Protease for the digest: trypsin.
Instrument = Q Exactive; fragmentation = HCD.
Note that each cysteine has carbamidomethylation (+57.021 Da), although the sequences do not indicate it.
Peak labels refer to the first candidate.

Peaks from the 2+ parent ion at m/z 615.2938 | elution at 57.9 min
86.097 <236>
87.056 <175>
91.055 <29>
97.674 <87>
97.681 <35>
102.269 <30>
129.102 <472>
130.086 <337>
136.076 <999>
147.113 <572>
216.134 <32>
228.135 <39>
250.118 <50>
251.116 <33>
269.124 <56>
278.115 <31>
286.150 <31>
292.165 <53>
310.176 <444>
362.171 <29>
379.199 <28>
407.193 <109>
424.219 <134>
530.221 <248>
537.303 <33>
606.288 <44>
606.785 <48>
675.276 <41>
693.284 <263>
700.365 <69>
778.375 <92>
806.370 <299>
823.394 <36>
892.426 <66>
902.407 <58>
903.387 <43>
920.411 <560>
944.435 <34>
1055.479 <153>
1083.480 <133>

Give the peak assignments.
y1 = 147.113, y2 = 310.176, y3 = 424.219, y4 = 537.303, y5 = 700.365, y7 = 944.435, b2 = 286.150, b4 = 530.221, b5 = 693.284, b6 = 806.370, b7 = 920.411, b8 = 1083.480, y1-18 = 129.102, y1-17 = 130.086, y2-18 = 292.165, y3-17 = 407.193, b2-17 = 269.124, b5-18 = 675.276, b7-18 = 902.407, b7-17 = 903.387, a6 = 778.375, a8 = 1055.479, prec-18^2+ = 606.288, prec-17^2+ = 606.785, LN internal = 228.135, NY-28 internal = 250.118, NY internal = 278.115, immonium L/I = 86.097, immonium N = 87.056, immonium Y = 136.076

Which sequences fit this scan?
EREDYLNYK - 99%